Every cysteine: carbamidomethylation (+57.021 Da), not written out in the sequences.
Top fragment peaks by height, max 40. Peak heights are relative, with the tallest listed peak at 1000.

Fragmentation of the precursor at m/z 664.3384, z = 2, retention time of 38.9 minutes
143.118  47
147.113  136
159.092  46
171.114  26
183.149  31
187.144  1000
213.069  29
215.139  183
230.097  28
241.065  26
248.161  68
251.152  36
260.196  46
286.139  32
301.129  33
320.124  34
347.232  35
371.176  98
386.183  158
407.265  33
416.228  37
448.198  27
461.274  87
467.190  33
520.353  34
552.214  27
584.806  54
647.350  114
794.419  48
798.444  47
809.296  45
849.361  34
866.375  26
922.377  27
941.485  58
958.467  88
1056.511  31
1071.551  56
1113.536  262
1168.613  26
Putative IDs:
- TLGDFFWNVTK 99%
Mods: none
Calculated monoisotopic mass: 1326.6608 Da
Precursor mass error: +1.1 ppm
Explained intensity: 70%
Bonds covered: 9 of 10
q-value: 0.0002
Order not shown by the fragments: T1-L2
Peak annotations:
ion	m/z
a2	187.14
y9	1113.54
b2	215.14
y1	147.11
y5	647.35
y4	461.27
y2	248.16
y7	941.49
y6	794.42
int. LG-CO	143.12
immonium W	159.09
y3	347.23
int. GDF	320.12
int. WN	301.13
int. GDFF	467.19
int. LGD	286.14
y8	1056.51
int. FWN	448.20
int. LG	171.11

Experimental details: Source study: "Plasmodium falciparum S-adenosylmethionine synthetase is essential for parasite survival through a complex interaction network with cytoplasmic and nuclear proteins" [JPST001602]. The peptides result from digestion with trypsin. How were the ions fragmented? By HCD.